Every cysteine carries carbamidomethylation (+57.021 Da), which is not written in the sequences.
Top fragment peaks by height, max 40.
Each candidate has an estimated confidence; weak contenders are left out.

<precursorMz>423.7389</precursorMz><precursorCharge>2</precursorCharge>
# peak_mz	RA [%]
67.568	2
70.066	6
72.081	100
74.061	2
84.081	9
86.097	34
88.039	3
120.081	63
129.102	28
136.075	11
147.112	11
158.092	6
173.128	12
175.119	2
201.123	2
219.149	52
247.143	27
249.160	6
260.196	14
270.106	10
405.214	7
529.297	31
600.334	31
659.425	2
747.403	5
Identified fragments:
70.07 imm. P
72.08 imm. V
84.08 imm. K-17
86.10 imm. L/I
88.04 imm. D
120.08 imm. F
129.10 y(1)-18
147.11 y(1)
219.15 a(2)
247.14 b(2)
260.20 y(2)
270.11 int PGD
529.30 y(5)
600.33 y(6)
747.40 y(7)
Suggested sequence: VFAPGDLK (near certain)
Modifications: none
Calculated monoisotopic mass: 845.4647 Da
Share of listed intensity explained: 89%
Bonds covered: 5 of 7
Neutral mass: 845.463 Da
Order not shown by the fragments: P4-D6

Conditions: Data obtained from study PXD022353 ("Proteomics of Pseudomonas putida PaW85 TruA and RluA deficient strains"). Sample species: Pseudomonas putida KT2440. The sample: strain: PaW85 (KT2440 isogenic); material: whole cells; genotype: truA deletion; medium: M9 glucose + casamino acids; time: mid-log phase. Proteolysis: trypsin. Measured on LTQ Orbitrap XL.